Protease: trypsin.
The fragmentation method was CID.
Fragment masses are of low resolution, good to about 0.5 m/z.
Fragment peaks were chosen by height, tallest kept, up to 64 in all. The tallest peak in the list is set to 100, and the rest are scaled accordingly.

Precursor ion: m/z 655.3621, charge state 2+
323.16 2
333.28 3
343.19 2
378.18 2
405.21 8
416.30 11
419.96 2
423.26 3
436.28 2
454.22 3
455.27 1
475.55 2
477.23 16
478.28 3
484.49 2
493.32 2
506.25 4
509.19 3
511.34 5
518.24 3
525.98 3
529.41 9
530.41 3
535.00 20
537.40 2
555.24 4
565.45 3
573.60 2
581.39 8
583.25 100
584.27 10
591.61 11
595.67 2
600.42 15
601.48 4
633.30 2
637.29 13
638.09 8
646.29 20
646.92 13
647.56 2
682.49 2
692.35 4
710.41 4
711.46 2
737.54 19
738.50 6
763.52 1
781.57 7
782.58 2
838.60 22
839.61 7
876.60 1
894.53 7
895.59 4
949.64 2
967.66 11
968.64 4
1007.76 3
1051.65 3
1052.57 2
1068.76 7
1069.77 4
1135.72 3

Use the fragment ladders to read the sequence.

Since the precursor at m/z 655.3621 has charge 2+, its neutral mass is 1308.710 Da.

y ions read from the C-terminal end; the starting point is water plus a proton (19.018):
y ion 416.30: +397.28 = a stretch of undetermined residues
y ion 529.41: +113.11 = L/I
y ion 600.42: +71.01 = A
y ion 737.54: +137.12 = H
y ion 838.60: +101.06 = T
y ion 967.66: +129.06 = E
y ion 1068.76: +101.10 = T
From: last y ion; to: whole peptide (MH+); difference: 240.96 = a mass that would fit K/Q + L/I

Reading the b ions from the N-terminus, with a proton (1.007) as the start:
b ion 343.19: +342.18 = a mass that would fit R + W
b ion 710.41: +367.22 = a stretch of undetermined residues
b ion 781.57: +71.16 = A
b ion 894.53: +112.96 = L/I
b ion 1007.76: +113.23 = L/I
b ion 1135.72: +127.96 = K/Q
Remainder from the last b ion to MH+ minus water: 155.99 = R

Sequence with mass gaps: [240.96]TETHALL(K/Q)R. Mass does not tell L from I, so L stands for either.

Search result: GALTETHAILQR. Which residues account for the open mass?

GAL weighs 241.143, for the gap of 240.96.
Total: 1308.715 Da calculated, 1308.710 Da from the precursor.

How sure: 99%
Annotation: y3 at 416.30, y4 at 529.41, y5 at 600.42, y6 at 737.54, y7 at 838.60, y7^2 at 419.96, y8 at 967.66, y9 at 1068.76, y9^2 at 535.00, y10^2 at 591.61, b4 at 343.19, b7 at 710.41, b8 at 781.57, b9 at 894.53, b10 at 1007.76, b11 at 1135.72, y4-H2O at 511.34, y8-H2O at 949.64, y9-NH3 at 1051.65, b5-H2O at 454.22, b7-H2O at 692.35, precursor-H2O^2 at 646.29, y4 isotope at 530.41, y5 isotope at 601.48, b7 isotope at 711.46, y6 isotope at 738.50, b8 isotope at 782.58, y7 isotope at 839.61, b9 isotope at 895.59, y8 isotope at 968.64, y9-NH3 isotope at 1052.57, y9 isotope at 1069.77